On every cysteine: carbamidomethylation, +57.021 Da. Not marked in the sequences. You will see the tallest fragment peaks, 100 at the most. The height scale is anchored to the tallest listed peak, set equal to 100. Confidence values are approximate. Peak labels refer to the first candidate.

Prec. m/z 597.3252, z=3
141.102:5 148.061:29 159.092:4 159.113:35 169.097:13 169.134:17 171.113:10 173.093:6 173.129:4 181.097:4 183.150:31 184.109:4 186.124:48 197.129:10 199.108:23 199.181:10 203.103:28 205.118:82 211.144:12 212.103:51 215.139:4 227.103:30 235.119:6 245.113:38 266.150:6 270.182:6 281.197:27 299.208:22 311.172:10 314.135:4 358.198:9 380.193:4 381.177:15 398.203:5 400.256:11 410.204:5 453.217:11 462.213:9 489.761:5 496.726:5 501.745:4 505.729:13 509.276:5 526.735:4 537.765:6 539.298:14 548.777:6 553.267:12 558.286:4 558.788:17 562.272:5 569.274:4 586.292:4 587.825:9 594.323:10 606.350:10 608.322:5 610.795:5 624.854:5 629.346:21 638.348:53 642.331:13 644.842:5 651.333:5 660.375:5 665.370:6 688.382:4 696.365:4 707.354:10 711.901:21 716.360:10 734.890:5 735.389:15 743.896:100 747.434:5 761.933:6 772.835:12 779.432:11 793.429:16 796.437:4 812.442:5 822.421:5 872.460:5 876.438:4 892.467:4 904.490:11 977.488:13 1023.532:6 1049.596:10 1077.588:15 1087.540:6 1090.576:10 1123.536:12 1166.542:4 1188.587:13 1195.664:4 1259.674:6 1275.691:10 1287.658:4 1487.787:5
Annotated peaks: 205.118 y2, 186.124 b2, 299.208 b3, 400.256 b4, 822.421 b8, 489.761 b9^2, 1077.588 b10, 539.298 b10^2, 587.825 b11^2, 1275.691 b12, 638.348 b12^2, 743.896 b14^2, 793.429 b15^2, 169.097 b2-NH3, 281.197 b3-H2O, 141.102 b3-H2O^2, 629.346 b12-H2O^2, 734.890 b14-H2O^2, 735.389 b14-NH3^2, 1049.596 a10, 311.172 internal PNV, 398.203 internal PNVS, 410.204 internal PTPN, 509.276 internal PTPNV
Proposed sequence: GKLTGM[Oxidation]AFRVPTPNVSV
Confidence in the match: firm, 99%
Modifications: oxidation on M6; Elemental formula: C79H132N22O23S; Calculated monoisotopic mass: 1788.9556 Da; Error: -1.0 ppm; Matched intensity: 40%; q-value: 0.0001

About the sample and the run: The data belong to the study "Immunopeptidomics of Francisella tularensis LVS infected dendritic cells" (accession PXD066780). Was there a digestion step? No, the peptides were measured without protease treatment. Instrument = Q Exactive.